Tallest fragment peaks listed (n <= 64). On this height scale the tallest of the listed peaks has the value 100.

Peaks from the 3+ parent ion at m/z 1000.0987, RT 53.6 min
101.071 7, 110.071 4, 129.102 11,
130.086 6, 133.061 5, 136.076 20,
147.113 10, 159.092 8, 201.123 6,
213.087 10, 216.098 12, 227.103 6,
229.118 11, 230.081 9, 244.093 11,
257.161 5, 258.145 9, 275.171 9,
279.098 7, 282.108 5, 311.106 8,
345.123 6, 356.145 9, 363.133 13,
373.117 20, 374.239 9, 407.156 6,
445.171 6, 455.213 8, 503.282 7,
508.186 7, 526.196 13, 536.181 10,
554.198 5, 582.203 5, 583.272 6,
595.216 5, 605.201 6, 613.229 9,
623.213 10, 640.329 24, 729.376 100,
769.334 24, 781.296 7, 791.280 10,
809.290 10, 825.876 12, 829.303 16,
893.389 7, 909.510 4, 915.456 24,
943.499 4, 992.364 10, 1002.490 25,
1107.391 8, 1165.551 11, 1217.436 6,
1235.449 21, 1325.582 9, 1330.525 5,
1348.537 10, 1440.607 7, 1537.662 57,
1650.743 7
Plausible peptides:
1) SQM[Oxidation]YSTDYDQILPDC[Carbamidomethyl]YSWPEEVQK - near certain
Chemical formula: C131H188N30O47S2
Calculated mass: 2997.2685 Da
Precursor error: +1.9 ppm
Intensity explained: 87%
Backbone bonds with an ion: 20 of 23
Species: Homo sapiens
Measured neutral mass: 2997.274 Da
Order taken from the database: S1-Q2, T6-D7, P19-E20
Explained peaks: 147.113 y1 | 275.171 y2 | 374.239 y3 | 503.282 y4 | 729.376 y6 | 915.456 y7 | 1002.490 y8 | 1165.551 y9 | 1325.582 y10 | 1440.607 y11 | 1537.662 y12 | 769.334 y12(2+) | 1650.743 y13 | 825.876 y13(2+) | 216.098 b2 | 363.133 b3 | 526.196 b4 | 613.229 b5 | 829.303 b7 | 992.364 b8 | 1107.391 b9 | 1235.449 b10 | 1348.537 b11 | 129.102 y1-H2O | 130.086 y1-NH3 | 257.161 y2-H2O | 258.145 y2-NH3 | 345.123 b3-H2O | 508.186 b4-H2O | 595.216 b5-H2O | 1217.436 b10-H2O | 1330.525 b11-H2O | 201.123 int(EV-CO) | 213.087 int(PD) | 227.103 int(PE) | 229.118 int(EV) | 244.093 int(DQ) | 279.098 int(DY) | 311.106 int(M[Oxidation]Y) | 356.145 int(PEE) | 373.117 int(PDC[Carbamidomethyl]) | 407.156 int(YDQ) | 455.213 int(PEEV) | 536.181 int(PDC[Carbamidomethyl]Y) | 583.272 int(PEEVQ) | 623.213 int(PDC[Carbamidomethyl]YS) | 809.290 int(PDC[Carbamidomethyl]YSW) | 101.071 immonium Q | 136.076 immonium Y | 159.092 immonium W

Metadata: Species sampled: Homo sapiens. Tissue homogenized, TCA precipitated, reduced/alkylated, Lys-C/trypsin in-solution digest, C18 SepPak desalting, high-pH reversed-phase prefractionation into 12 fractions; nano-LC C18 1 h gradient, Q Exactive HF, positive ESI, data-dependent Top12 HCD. Sample conditions: material: right atrium biopsy; clinical group: mitral valve regurgitation; fraction: 10. Protease used: trypsin. Frag. method: HCD.